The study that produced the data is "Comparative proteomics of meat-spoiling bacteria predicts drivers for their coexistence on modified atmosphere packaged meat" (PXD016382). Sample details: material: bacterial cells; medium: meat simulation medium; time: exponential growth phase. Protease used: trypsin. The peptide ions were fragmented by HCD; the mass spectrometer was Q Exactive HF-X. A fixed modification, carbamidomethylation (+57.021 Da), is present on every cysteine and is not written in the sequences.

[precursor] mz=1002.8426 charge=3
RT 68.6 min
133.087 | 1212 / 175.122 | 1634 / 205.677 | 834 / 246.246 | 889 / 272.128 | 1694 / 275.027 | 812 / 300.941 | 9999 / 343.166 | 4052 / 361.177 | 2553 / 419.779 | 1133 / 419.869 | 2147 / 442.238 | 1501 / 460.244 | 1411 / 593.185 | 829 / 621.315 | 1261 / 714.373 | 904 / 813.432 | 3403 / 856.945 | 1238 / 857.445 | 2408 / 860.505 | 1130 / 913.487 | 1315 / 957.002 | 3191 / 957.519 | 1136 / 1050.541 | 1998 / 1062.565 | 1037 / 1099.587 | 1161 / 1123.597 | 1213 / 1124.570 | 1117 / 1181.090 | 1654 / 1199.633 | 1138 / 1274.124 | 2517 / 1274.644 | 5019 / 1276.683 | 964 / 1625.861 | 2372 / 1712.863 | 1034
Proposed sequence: STTAVWDFWSLSPESLHQVTILMSDR (confidence 90%)
PTMs: none
Elemental formula: C135H204N34O42S
Assignments:
175.122 y1
272.128 b3-H2O
343.166 b4-H2O
361.177 b4
442.238 b5-H2O
460.244 b5
621.315 y5
813.432 y14 2+
856.945 y15 2+
857.445 y15 2+ 13C
913.487 y16 2+
957.002 y17 2+
1062.565 y9
1123.597 y19 2+
1181.090 y20 2+
1199.633 y10
1274.124 y21 2+
1625.861 y14
1712.863 y15